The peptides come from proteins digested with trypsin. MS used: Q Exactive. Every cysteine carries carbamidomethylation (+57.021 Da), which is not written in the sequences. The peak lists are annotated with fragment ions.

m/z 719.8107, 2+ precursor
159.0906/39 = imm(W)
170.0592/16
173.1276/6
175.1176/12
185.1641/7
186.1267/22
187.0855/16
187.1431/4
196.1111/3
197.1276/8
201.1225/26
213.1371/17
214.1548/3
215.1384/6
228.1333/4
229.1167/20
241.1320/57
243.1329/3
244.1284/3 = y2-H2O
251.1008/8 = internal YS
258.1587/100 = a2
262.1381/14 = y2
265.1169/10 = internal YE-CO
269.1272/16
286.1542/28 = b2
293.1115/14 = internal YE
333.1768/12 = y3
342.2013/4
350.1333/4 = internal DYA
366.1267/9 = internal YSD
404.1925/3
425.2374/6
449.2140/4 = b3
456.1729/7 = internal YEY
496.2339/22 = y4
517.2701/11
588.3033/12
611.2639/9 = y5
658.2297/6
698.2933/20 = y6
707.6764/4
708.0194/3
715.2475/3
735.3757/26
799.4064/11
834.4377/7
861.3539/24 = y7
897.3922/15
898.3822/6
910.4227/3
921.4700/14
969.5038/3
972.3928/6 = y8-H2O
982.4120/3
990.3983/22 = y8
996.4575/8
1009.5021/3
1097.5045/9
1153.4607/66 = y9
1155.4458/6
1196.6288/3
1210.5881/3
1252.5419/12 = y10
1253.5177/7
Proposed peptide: WVYEYSDYADK
Reliability: 0.99
Modified residues: none | Theoretical neutral mass: 1437.6089 Da | Error: -1.4 ppm | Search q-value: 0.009 | Neutral mass: 1437.607 Da | Termini: one end was not made by the enzyme | Order not fixed by the main ion series: D10-K11